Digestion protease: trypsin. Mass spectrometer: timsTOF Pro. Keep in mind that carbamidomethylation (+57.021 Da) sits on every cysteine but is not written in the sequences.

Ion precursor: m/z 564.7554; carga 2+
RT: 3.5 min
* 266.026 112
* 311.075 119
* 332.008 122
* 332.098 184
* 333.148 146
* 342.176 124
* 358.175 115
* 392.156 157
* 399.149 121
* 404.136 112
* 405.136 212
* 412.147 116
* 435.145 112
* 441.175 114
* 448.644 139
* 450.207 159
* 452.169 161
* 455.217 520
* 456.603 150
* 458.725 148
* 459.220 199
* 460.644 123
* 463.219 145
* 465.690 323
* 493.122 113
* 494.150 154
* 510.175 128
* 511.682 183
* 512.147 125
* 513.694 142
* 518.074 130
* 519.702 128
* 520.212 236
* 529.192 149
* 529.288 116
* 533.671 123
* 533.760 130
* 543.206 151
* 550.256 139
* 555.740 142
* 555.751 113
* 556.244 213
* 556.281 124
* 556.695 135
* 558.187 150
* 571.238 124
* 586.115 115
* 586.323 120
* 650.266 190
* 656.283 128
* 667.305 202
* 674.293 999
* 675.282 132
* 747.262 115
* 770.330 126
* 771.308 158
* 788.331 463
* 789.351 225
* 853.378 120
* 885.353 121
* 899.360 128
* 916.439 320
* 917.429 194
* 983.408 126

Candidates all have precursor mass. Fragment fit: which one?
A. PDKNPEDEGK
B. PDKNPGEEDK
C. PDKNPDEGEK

Selected: C, PDKNPDEGEK. In terms of matched b and y ions, the counts are 5 for A, 5 for B and 7 for C.

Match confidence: 0.98
Assignments:
m/z 358.175: internal DKN
m/z 399.149: internal PDEG
m/z 450.207: y8-17(2+)
m/z 455.217: b4
m/z 458.725: y8(2+)
m/z 555.751: parent-18(2+)
m/z 556.244: parent-17(2+)
m/z 650.266: b6-17
m/z 656.283: y6-18
m/z 667.305: b6
m/z 674.293: y6
m/z 770.330: y7-18
m/z 771.308: y7-17
m/z 788.331: y7
m/z 853.378: b8
m/z 916.439: y8